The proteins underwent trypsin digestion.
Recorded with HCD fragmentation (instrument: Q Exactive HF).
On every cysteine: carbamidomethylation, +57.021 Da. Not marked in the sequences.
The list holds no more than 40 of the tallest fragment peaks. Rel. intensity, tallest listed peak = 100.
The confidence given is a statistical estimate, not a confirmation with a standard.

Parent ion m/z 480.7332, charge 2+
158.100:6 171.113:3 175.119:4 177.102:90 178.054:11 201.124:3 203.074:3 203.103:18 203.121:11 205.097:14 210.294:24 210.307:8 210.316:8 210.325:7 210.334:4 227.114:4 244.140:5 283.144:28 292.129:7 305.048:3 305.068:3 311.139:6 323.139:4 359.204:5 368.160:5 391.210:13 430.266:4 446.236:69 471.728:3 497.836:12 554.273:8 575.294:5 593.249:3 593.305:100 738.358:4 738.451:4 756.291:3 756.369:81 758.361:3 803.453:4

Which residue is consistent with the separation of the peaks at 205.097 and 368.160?
The difference is 163.063, which corresponds to tyrosine (Y), residue mass 163.063.

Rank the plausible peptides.
GFYFSRPS - 99%

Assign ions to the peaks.
a2 177.102
y2 203.103
b2 205.097
int SR 244.140
int FY-28 283.144
int FY 311.139
y3 359.204
b3 368.160
int FSR 391.210
y4 446.236
parent-18(2+) 471.728
int YFSR 554.273
y5-18 575.294
y5 593.305
y6-18 738.358
y6 756.369
b6 758.361

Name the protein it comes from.
Insulin-like growth factor 2 (Igf2, P09535), residues 49 to 56.

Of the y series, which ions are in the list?
y2, y3, y4, y5 and y6.